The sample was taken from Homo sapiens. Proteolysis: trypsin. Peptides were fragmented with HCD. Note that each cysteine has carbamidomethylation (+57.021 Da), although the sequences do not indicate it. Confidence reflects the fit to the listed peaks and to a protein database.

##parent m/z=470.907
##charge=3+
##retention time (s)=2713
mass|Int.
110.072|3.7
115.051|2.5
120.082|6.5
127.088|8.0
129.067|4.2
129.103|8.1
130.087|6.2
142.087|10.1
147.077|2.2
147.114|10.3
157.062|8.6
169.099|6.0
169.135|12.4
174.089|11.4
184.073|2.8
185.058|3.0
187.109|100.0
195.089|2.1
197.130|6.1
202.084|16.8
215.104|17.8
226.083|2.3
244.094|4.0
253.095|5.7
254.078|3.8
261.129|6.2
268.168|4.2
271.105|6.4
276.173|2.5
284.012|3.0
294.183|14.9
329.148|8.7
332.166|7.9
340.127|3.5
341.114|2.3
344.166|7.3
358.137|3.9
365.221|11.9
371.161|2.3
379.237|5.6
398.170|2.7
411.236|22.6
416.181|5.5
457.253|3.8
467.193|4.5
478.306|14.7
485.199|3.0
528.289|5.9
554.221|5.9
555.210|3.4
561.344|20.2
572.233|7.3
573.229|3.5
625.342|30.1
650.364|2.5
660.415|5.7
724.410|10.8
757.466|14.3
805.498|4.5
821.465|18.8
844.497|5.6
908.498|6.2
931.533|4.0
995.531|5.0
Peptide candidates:
  DVNSSSPVM(+15.99)LAFK - 0.99
Modifications: oxidation on M9
Monoisotopic mass: 1409.6861 Da
Matched intensity: 79%
Backbone bonds with an ion: 11 of 12
Measured neutral mass: 1409.699 Da
Peak assignments: 120.082 [imm(F)] | 129.103 [y1-18] | 130.087 [y1-17] | 147.114 [y1] | 169.135 [int. PV-28] | 174.089 [int. NS-28] | 184.073 [int. NS-18] | 187.109 [a2] | 197.130 [int. PV] | 202.084 [int. NS] | 215.104 [b2] | 261.129 [int. M(+15.99)L] | 276.173 [y2-18] | 294.183 [y2] | 329.148 [b3] | 332.166 [int. M(+15.99)LA] | 344.166 [int. PVM(+15.99)] | 365.221 [y3] | 379.237 [y7-64(2+)] | 398.170 [b4-18] | 411.236 [y7(2+)] | 416.181 [b4] | 457.253 [int. PVM(+15.99)L] | 478.306 [y4] | 485.199 [b5-18] | 528.289 [int. PVM(+15.99)LA] | 561.344 [y5-64] | 572.233 [b6-18] | 625.342 [y5] | 660.415 [y6-64] | 724.410 [y6] | 757.466 [y7-64] | 821.465 [y7] | 844.497 [y8-64] | 908.498 [y8] | 931.533 [y9-64] | 995.531 [y9]